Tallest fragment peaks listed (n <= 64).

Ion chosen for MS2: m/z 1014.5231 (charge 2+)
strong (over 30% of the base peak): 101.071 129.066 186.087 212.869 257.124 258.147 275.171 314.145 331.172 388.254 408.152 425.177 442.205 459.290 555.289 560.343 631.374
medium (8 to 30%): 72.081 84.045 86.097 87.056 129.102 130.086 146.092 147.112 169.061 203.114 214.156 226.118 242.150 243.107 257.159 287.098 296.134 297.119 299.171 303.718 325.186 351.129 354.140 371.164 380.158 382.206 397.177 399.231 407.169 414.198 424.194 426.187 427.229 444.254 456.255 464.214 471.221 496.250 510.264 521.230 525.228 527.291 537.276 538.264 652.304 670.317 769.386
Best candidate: AGQGQIDVATDANGVATALQK (almost certain)
PTMs: none; Formula: C84H142N26O32; Monoisotopic mass: 2027.0283 Da; Intensity explained: 71%; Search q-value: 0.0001; Protein: Exopolysaccharide export protein/domain GumC/Wzc1 (GumC) (R53137_KAKDMLNK_00104, A0ABN9YNG7); Position in protein: 3256-3276; Protein's organism: Fructobacillus tropaeoli; Observed mass: 2027.032 Da
Peak assignments: 147.112 y1, 275.171 y2, 388.254 y3, 459.290 y4, 560.343 y5, 631.374 y6, 129.066 b2, 257.124 b3, 314.145 b4, 442.205 b5, 555.289 b6, 670.317 b7, 769.386 b8, 129.102 y1-H2O, 130.086 y1-NH3, 257.159 y2-H2O, 258.147 y2-NH3, 296.134 b4-H2O, 297.119 b4-NH3, 424.194 b5-H2O, 425.177 b5-NH3, 537.276 b6-H2O, 538.264 b6-NH3, 652.304 b7-H2O, 101.071 a2, 527.291 a6, 186.087 int(GQ), 214.156 int(QI-CO), 242.150 int(QI), 243.107 int(GQG), 299.171 int(GQI), 371.164 int(GQGQ), 414.198 int(GQID), 427.229 int(QGQI), 72.081 V immonium, 84.045 Q-NH3 immonium, 86.097 L/I immonium, 87.056 N immonium

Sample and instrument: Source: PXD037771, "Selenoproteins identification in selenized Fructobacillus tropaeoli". This sample is of Fructobacillus tropaeoli origin. Proteins were cut into peptides with trypsin. Fragmentation was carried out by HCD, with Q Exactive HF as the instrument.